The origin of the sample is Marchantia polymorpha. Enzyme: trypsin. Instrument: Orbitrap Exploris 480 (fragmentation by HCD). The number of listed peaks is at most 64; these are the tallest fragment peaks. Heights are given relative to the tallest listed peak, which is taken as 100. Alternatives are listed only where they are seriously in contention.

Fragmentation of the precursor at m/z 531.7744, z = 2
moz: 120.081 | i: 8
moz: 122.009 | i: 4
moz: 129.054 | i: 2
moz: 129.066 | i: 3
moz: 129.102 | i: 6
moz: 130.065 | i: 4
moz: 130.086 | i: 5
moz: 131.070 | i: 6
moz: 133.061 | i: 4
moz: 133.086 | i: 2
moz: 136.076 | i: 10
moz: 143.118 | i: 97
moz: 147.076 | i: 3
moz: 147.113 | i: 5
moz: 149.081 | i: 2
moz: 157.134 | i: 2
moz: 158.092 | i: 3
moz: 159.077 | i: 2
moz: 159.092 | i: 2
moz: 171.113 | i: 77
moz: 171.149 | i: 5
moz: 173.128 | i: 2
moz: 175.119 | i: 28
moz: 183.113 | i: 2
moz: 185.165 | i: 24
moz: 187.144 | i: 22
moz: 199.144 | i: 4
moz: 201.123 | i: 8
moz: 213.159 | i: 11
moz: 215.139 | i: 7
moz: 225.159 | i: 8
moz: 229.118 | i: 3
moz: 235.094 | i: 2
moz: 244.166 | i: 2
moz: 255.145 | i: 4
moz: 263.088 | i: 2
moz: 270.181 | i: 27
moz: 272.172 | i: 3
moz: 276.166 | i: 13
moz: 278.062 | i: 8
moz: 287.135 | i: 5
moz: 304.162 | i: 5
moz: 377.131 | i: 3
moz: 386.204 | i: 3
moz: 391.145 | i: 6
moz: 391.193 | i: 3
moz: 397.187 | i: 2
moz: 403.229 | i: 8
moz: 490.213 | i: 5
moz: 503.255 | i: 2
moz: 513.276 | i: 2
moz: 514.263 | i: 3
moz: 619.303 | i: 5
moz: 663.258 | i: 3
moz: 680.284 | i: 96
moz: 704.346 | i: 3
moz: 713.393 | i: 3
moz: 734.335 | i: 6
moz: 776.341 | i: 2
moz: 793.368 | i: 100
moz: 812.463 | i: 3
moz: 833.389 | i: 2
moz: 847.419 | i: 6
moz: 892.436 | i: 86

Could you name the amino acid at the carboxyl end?
The residue is arginine (R).

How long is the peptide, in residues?
Number of residues: 9.

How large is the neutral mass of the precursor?
A neutral mass of 1061.534 Da follows from (m/z − 1.00728) × 2.

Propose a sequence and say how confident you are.
- AVVLC[+45.9877]QVER (very high)

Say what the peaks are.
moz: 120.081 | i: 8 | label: unassigned
moz: 122.009 | i: 4 | label: unassigned
moz: 129.054 | i: 2 | label: unassigned
moz: 129.066 | i: 3 | label: unassigned
moz: 129.102 | i: 6 | label: unassigned
moz: 130.065 | i: 4 | label: unassigned
moz: 130.086 | i: 5 | label: unassigned
moz: 131.070 | i: 6 | label: unassigned
moz: 133.061 | i: 4 | label: unassigned
moz: 133.086 | i: 2 | label: unassigned
moz: 136.076 | i: 10 | label: unassigned
moz: 143.118 | i: 97 | label: a(2)
moz: 147.076 | i: 3 | label: unassigned
moz: 147.113 | i: 5 | label: unassigned
moz: 149.081 | i: 2 | label: unassigned
moz: 157.134 | i: 2 | label: unassigned
moz: 158.092 | i: 3 | label: y(1)-NH3
moz: 159.077 | i: 2 | label: unassigned
moz: 159.092 | i: 2 | label: unassigned
moz: 171.113 | i: 77 | label: b(2)
moz: 171.149 | i: 5 | label: internal VV-CO
moz: 173.128 | i: 2 | label: unassigned
moz: 175.119 | i: 28 | label: y(1)
moz: 183.113 | i: 2 | label: unassigned
moz: 185.165 | i: 24 | label: internal VL-CO
moz: 187.144 | i: 22 | label: unassigned
moz: 199.144 | i: 4 | label: internal VV
moz: 201.123 | i: 8 | label: internal VE-CO
moz: 213.159 | i: 11 | label: internal VL
moz: 215.139 | i: 7 | label: unassigned
moz: 225.159 | i: 8 | label: unassigned
moz: 229.118 | i: 3 | label: internal VE
moz: 235.094 | i: 2 | label: internal LC[+45.9877]-CO
moz: 244.166 | i: 2 | label: unassigned
moz: 255.145 | i: 4 | label: unassigned
moz: 263.088 | i: 2 | label: internal LC[+45.9877]
moz: 270.181 | i: 27 | label: b(3)
moz: 272.172 | i: 3 | label: unassigned
moz: 276.166 | i: 13 | label: unassigned
moz: 278.062 | i: 8 | label: internal C[+45.9877]Q
moz: 287.135 | i: 5 | label: y(2)-NH3
moz: 304.162 | i: 5 | label: y(2)
moz: 377.131 | i: 3 | label: internal C[+45.9877]QV
moz: 386.204 | i: 3 | label: y(3)-NH3
moz: 391.145 | i: 6 | label: internal LC[+45.9877]Q
moz: 391.193 | i: 3 | label: unassigned
moz: 397.187 | i: 2 | label: y(6)^2
moz: 403.229 | i: 8 | label: y(3)
moz: 490.213 | i: 5 | label: internal VLC[+45.9877]Q
moz: 503.255 | i: 2 | label: unassigned
moz: 513.276 | i: 2 | label: y(4)-H2O
moz: 514.263 | i: 3 | label: y(4)-NH3
moz: 619.303 | i: 5 | label: unassigned
moz: 663.258 | i: 3 | label: y(5)-NH3
moz: 680.284 | i: 96 | label: y(5)
moz: 704.346 | i: 3 | label: unassigned
moz: 713.393 | i: 3 | label: unassigned
moz: 734.335 | i: 6 | label: unassigned
moz: 776.341 | i: 2 | label: y(6)-NH3
moz: 793.368 | i: 100 | label: y(6)
moz: 812.463 | i: 3 | label: unassigned
moz: 833.389 | i: 2 | label: unassigned
moz: 847.419 | i: 6 | label: unassigned
moz: 892.436 | i: 86 | label: y(7)